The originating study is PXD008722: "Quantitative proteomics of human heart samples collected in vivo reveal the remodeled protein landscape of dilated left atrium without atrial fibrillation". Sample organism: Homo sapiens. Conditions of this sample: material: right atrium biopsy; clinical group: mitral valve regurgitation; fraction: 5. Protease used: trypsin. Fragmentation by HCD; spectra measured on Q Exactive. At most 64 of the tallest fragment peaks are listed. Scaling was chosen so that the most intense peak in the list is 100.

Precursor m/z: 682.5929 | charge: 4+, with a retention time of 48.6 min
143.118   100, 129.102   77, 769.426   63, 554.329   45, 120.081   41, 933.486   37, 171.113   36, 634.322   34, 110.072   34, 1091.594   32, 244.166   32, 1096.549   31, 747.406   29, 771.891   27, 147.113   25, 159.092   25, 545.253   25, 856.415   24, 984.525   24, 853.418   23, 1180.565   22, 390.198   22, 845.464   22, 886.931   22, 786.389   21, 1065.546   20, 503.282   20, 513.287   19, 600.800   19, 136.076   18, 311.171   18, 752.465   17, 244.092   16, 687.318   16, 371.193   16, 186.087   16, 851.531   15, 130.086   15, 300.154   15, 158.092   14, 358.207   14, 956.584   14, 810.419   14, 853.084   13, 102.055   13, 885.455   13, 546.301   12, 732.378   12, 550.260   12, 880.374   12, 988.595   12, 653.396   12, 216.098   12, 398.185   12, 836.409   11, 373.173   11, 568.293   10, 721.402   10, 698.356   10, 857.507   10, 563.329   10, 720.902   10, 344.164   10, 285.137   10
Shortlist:
1. AVNEQGKEVTEFGNKYWLMLNEK, probability 0.99
Mods: none
Calculated mass: 2726.3374 Da
Precursor error: +1.9 ppm
Bonds covered: 13 of 22
Taxon: Homo sapiens
Precursor neutral mass: 2726.342 Da
Order not shown by the fragments: A1-V2, N3-E8, G13-K15, N21-E22
Matched peaks:
147.113,y_1
390.198,y_3
503.282,y_4
634.322,y_5
747.406,y_6
933.486,y_7
1096.549,y_8
698.356,y_11++
771.891,y_12++
836.409,y_13++
886.931,y_14++
853.084,y_21+++
171.113,b_2
856.415,b_8
129.102,y_1-H2O
130.086,y_1-NH3
373.173,y_3-NH3
143.118,a_2
102.055,immonium E
120.081,immonium F
136.076,immonium Y
159.092,immonium W
853.418,y_21+++ M+1
Probable co-eluting peptide: KISSIQSIVPALEIANAHR (3+, m/z 683.06): y_5 568.293, y_7 810.419, b_8 857.507, y_10 1091.594